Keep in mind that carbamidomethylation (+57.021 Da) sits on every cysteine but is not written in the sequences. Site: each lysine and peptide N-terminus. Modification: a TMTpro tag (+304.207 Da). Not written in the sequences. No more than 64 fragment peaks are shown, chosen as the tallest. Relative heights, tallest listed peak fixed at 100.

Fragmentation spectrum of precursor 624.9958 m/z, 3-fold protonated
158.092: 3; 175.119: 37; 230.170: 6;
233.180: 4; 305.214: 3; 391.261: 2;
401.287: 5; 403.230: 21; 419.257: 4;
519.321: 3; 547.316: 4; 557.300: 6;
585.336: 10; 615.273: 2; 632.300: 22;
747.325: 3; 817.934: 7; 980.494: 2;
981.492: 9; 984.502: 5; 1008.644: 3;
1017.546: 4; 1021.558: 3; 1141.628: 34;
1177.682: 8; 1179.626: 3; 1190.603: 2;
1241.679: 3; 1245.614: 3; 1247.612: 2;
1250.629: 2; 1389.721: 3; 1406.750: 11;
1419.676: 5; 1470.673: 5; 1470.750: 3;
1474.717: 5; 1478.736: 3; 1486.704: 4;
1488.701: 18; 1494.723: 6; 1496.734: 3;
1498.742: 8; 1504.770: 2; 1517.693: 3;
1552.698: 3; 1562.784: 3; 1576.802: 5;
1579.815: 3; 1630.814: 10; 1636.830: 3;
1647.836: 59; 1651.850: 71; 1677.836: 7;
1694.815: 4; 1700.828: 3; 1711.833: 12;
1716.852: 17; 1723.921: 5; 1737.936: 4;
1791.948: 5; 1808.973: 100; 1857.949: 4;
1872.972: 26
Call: NQM(+15.99)KDNDLDR (99%)
Chemical formula: C64[13C]14H131N19[15N]4O27S; Monoisotopic mass: 1871.9657 Da; Intensity explained: 24%; Protein match: Laminin subunit gamma-1 (LAMC1, A0A9F2N4C2); Protein's organism: Python bivittatus
Annotated peaks: 158.092 y1-NH3; 175.119 y1; 305.214 tag ion; 391.261 a1; 403.230 y3; 419.257 b1; 519.321 a2; 547.316 b2; 615.273 y5-NH3; 632.300 y5; 747.325 y6; 1177.682 b5-CH4SO; 1179.626 y7; 1241.679 b5; 1406.750 b7-CH4SO; 1470.750 b7; 1872.972 precursor

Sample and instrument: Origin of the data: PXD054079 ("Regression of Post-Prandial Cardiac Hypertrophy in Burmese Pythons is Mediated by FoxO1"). Organism(s): Python bivittatus. Sample details: material: heart ventricle tissue; mixed: pooled feeding timepoints (TMT multiplex). Proteins were proteolysed with trypsin. Spectra from Q Exactive HF-X. Fragment m/z values are singly charged equivalents where a charge could be assigned, and as recorded otherwise.